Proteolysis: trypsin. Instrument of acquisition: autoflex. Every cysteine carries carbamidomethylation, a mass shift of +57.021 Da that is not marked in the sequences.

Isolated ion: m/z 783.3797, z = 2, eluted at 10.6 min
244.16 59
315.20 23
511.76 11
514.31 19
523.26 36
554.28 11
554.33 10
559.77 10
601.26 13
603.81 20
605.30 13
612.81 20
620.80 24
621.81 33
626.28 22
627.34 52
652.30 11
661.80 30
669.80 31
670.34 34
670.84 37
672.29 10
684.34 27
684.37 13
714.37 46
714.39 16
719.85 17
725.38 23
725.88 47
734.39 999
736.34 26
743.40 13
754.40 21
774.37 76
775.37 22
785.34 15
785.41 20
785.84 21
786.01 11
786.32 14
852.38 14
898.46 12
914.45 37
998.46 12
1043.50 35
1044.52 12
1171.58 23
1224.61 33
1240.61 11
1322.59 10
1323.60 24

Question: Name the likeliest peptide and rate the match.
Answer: VS[+79.9663]KQEEASGGPTAPK
Conf.: strong

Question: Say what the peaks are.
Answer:
244.16 → y2
315.20 → y3
627.34 → y7
714.37 → y8
785.41 → y9
914.45 → y10
1043.50 → y11

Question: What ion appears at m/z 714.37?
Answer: It is y8 at m/z 714.37: the last 8 residues (SGGPTAPK), charge 1+.

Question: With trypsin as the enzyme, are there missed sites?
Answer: The sequence shows 1: after K3.

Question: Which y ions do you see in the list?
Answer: y2, y3, y7, y8, y9, y10 and y11.